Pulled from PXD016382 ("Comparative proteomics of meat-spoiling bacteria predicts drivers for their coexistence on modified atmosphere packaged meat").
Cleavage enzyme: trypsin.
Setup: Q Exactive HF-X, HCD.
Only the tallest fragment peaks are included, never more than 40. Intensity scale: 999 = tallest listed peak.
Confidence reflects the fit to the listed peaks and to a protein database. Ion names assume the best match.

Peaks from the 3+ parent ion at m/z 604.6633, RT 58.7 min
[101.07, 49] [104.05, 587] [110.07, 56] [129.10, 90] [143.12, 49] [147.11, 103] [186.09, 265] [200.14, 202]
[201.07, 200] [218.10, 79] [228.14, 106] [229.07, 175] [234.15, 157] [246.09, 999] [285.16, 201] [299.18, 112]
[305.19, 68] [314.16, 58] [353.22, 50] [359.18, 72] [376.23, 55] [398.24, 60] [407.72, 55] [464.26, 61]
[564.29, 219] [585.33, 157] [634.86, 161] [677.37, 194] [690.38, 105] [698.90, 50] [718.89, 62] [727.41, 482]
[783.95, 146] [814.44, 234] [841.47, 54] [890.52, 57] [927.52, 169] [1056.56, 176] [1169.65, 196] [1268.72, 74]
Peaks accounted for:
- 147.11: y1
- 234.15: y2
- 305.19: y3
- 376.23: y4
- 564.29: y6
- 677.37: y7
- 814.44: y8
- 407.72: y8++
- 927.52: y9
- 464.26: y9++
- 1056.56: y10
- 1169.65: y11
- 585.33: y11++
- 1268.72: y12
- 634.86: y12++
- 698.90: y13++
- 727.41: y14++
- 783.95: y15++
- 246.09: b2
- 359.18: b3
- 129.10: y1-H2O
- 690.38: y13-NH3++
- 718.89: y14-NH3++
- 229.07: b2-NH3
- 218.10: a2
- 186.09: int. GQ
- 200.14: int. NI-CO
- 228.14: int. NI
- 285.16: int. NIG
- 299.18: int. IGQ
- 398.24: int. IGQV
- 101.07: imm. Q
- 104.05: imm. M
- 110.07: imm. H
First choice: MNIGQVLELHLGMAASK - almost certain
Modifications: none
Formula: C78H134N22O23S2
Precursor mass error: +13.6 ppm
Intensity explained: 93%
Taxon: Brochothrix thermosphacta
Precursor neutral mass: 1810.968 Da
Residues whose order the peaks leave open: M1-N2, G12-M13